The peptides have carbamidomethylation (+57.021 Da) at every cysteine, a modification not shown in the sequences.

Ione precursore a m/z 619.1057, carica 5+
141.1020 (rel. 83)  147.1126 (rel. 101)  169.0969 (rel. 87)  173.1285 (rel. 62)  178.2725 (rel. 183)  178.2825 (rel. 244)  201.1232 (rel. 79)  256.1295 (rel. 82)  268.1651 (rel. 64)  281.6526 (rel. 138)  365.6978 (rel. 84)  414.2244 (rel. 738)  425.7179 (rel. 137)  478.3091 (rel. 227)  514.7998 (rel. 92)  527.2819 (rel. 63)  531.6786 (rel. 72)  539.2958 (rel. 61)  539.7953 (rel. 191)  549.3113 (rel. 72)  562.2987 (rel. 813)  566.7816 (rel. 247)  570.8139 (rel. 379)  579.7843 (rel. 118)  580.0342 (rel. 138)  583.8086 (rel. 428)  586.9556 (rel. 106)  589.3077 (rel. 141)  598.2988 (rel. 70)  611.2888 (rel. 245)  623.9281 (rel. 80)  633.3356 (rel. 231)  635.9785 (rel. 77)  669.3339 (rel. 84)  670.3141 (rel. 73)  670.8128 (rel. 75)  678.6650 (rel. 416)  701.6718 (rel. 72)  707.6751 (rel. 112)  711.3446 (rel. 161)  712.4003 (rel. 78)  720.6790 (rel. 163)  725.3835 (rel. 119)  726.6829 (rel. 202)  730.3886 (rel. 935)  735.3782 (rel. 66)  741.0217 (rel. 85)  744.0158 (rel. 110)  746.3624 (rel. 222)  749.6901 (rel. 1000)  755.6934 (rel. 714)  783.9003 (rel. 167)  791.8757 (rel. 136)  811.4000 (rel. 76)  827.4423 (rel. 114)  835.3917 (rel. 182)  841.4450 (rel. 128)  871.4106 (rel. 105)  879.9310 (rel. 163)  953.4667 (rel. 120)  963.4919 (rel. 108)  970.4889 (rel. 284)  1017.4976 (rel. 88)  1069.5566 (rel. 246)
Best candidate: DLGRHRDLVDEDLSHFQSGSPPAPNGFK 0.99
Chemical formula: C134H203N41O44
Theoretical neutral mass: 3090.4908 Da
Intensity explained: 48%
Bond coverage: 14 of 27
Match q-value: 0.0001
Protein: Ubiquitin carboxyl-terminal hydrolase 53 (USP53, Q70EK8)
Residues: 473-500
Marked peaks:
141.1020 (rel. 83)(internal-PA-CO)  147.1126 (rel. 101)(y1+)  169.0969 (rel. 87)(internal-PA)  173.1285 (rel. 62)(?)  178.2725 (rel. 183)(?)  178.2825 (rel. 244)(?)  201.1232 (rel. 79)(a2+)  256.1295 (rel. 82)(?)  268.1651 (rel. 64)(?)  281.6526 (rel. 138)(y5++)  365.6978 (rel. 84)(y7++)  414.2244 (rel. 738)(y8++)  425.7179 (rel. 137)(b7++)  478.3091 (rel. 227)(?)  514.7998 (rel. 92)(?)  527.2819 (rel. 63)(?)  531.6786 (rel. 72)(?)  539.2958 (rel. 61)(?)  539.7953 (rel. 191)(?)  549.3113 (rel. 72)(?)  562.2987 (rel. 813)(y5+)  566.7816 (rel. 247)(?)  570.8139 (rel. 379)(?)  579.7843 (rel. 118)(?)  580.0342 (rel. 138)(?)  583.8086 (rel. 428)(?)  586.9556 (rel. 106)(b15+++)  589.3077 (rel. 141)(b10++)  598.2988 (rel. 70)(?)  611.2888 (rel. 245)(?)  623.9281 (rel. 80)(?)  633.3356 (rel. 231)(y6+)  635.9785 (rel. 77)(b16+++)  669.3339 (rel. 84)(?)  670.3141 (rel. 73)(?)  670.8128 (rel. 75)(?)  678.6650 (rel. 416)(b17+++)  701.6718 (rel. 72)(?)  707.6751 (rel. 112)(b18+++)  711.3446 (rel. 161)(b12++)  712.4003 (rel. 78)(?)  720.6790 (rel. 163)(?)  725.3835 (rel. 119)(?)  726.6829 (rel. 202)(b19+++)  730.3886 (rel. 935)(y7+)  735.3782 (rel. 66)(?)  741.0217 (rel. 85)(?)  744.0158 (rel. 110)(?)  746.3624 (rel. 222)(?)  749.6901 (rel. 1000)(?)  755.6934 (rel. 714)(b20+++)  783.9003 (rel. 167)(?)  791.8757 (rel. 136)(?)  811.4000 (rel. 76)(b14++)  827.4423 (rel. 114)(y8+)  835.3917 (rel. 182)(?)  841.4450 (rel. 128)(?)  871.4106 (rel. 105)(b15-NH3++)  879.9310 (rel. 163)(b15++)  953.4667 (rel. 120)(b16++)  963.4919 (rel. 108)(?)  970.4889 (rel. 284)(?)  1017.4976 (rel. 88)(b17++)  1069.5566 (rel. 246)(?)

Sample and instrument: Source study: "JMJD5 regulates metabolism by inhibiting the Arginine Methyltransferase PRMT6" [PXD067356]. Species in the dataset: Homo sapiens and Mus musculus. The study asks how the dioxygenase JMJD5 acts on its targets and identifies arginine hydroxylation of ISY1, which then inhibits PRMT6. These runs analyse ISY1 in the presence of wild-type or catalytically dead JMJD5, in triplicate, presumably to detect the JMJD5-dependent hydroxylation. Recorded for this sample: genotype: JMJD5 wild type. Digested with trypsin. MS/MS on Orbitrap Fusion Lumos, fragmentation by HCD.